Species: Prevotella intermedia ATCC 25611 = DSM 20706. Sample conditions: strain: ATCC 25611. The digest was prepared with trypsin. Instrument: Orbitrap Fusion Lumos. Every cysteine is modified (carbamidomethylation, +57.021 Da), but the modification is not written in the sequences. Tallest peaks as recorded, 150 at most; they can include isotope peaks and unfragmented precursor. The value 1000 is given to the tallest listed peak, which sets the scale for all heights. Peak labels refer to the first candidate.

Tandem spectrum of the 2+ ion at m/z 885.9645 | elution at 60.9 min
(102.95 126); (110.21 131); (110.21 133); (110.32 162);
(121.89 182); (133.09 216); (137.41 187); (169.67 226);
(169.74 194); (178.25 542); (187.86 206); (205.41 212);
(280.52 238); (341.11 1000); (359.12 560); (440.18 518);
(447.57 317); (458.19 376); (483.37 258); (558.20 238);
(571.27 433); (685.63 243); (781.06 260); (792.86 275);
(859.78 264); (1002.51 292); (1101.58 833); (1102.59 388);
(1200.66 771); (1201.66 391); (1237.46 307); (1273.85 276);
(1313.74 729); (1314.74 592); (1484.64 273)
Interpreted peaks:
m/z 1002.51: y9
m/z 1101.58: y10 +V
m/z 1200.66: y11 +V
m/z 1313.74: y12 +L
m/z 359.12: b3 +(+42.01)-DNS
m/z 458.19: b4 +V
m/z 571.27: b5 +L
m/z 341.11: b3-H2O
m/z 440.18: b4-H2O
m/z 1102.59: y10 13C
m/z 1201.66: y11 13C
m/z 1314.74: y12 13C
Call: (+42.01)-DNSVLVVDLSGVLNER
Probability: 40%